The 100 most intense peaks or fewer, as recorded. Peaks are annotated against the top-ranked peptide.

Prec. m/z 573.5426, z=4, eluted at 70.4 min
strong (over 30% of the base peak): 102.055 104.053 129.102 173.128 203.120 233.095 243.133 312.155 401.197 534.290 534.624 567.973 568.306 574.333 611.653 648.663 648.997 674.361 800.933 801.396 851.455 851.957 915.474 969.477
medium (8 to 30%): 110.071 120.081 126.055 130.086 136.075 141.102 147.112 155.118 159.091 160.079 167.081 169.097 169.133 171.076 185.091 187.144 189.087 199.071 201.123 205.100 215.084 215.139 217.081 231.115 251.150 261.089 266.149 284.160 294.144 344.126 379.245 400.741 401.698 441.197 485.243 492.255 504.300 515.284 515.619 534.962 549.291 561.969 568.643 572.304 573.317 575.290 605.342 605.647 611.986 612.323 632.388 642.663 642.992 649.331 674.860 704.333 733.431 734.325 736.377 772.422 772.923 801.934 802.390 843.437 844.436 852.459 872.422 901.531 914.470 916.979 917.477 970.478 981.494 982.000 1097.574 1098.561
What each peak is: y16^2+ = 851.455, y7 = 801.396, y16^3+ = 567.973, y15^2+ = 800.933, y9 = 969.477, y7^2+ = 401.197, y15^3+ = 534.290, y16^2+ 13C = 851.957, y16^3+ 13C = 568.306, a1 = 102.055, y12^2+ = 674.361, int(IE) = 243.133, int(MT) = 233.095, y1-H2O = 129.102, y17^3+ = 611.653, y15^3+ 13C = 534.624, int(SI-CO) = 173.128, b3-H2O = 312.155, Imm-M = 104.053, y17^2+ = 916.979, b2-H2O = 199.071, int(IE-CO) = 215.139, y9^2+ = 485.243, y17^3+ 13C = 611.986, y1 = 147.112, y7^2+ 13C = 401.698, b4-H2O = 441.197, y17^2+ 13C = 917.477, int(PAP) = 266.149, y16^2+ 13C2 = 852.459, y14^2+ = 772.422, y9 13C = 970.478, y14^3+ = 515.284, y10 = 1097.574, a2 = 189.087, Imm-W = 159.091, y5 = 575.290, y12^2+ 13C = 674.860, b2 = 217.081, y14^3+ 13C = 515.619, y1-NH3 = 130.086, int(MT-CO) = 205.100, y18^2+ = 981.494, y14^2+ 13C = 772.923, int(HI) = 251.150, y15^3+ 13C2 = 534.962, Imm-H = 110.071, int(PA) = 169.097, y18^2+ 13C = 982.000, y16^3+ 13C2 = 568.643, int(SI) = 201.123, y10^2+ = 549.291, int(PA-CO) = 141.102, y8 = 872.422, int(EM) = 261.089, y6 = 704.333, int(HIK) = 379.245, y17^3+ 13C2 = 612.323, int(MT-H2O) = 215.084
Sequence: ESIEMTGPVHIKPAPEANGWK - 99%
Theoretical neutral mass: 2290.1416 Da
Precursor error: -0.1 ppm
Bonds covered: 14 of 20
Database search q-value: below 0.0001
Source protein: Heme-binding protein 2 (AXG93_2931s1350, A0A176VX92)
Order not fixed by the main ion series: E1-S2, P8-V9, H10-I11, A17-W20

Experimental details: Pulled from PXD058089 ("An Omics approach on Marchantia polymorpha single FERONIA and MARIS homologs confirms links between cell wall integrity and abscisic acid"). Source organism: Marchantia polymorpha. Sample details: run type: fraction series; material: thallus with rhizoids; pooled conditions: Tak-1, Tak-2, Mpfer-1, Mpmri-1; extract: strong cation exchange fractionation; fraction: SCX fraction 8. Digestion enzyme: trypsin. How were the spectra acquired? On Q Exactive Plus, using HCD.